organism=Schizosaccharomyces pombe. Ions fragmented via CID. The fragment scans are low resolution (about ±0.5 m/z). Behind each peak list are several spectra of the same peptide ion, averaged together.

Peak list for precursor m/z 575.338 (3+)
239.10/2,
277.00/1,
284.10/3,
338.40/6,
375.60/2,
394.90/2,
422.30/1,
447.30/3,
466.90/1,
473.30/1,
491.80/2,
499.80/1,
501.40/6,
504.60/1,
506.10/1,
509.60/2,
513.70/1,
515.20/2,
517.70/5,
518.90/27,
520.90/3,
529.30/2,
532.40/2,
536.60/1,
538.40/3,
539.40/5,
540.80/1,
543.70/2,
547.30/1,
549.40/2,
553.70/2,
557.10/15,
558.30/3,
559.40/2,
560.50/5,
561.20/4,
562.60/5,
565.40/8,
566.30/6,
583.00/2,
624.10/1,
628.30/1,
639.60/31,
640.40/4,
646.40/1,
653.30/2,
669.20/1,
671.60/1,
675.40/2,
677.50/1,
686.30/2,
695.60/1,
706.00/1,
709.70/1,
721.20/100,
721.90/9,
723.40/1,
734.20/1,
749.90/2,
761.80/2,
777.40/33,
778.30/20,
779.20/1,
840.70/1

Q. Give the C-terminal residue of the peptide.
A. Arginine, symbol R.

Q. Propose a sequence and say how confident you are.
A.
- GLIYLYNVLHIIHR (99%)

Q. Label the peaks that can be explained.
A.
m/z 284.10: b3
m/z 338.40: y5^2+
m/z 447.30: b4
m/z 501.40: y8^2+
m/z 518.90: y12^3+
m/z 538.40: y4
m/z 560.50: b5
m/z 639.60: y10^2+
m/z 675.40: y5
m/z 721.20: y11^2+
m/z 777.40: y12^2+

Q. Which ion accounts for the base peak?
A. For m/z 721.20, the assignment is y11^2+: the last 11 residues (YLYNVLHIIHR), charge 2+.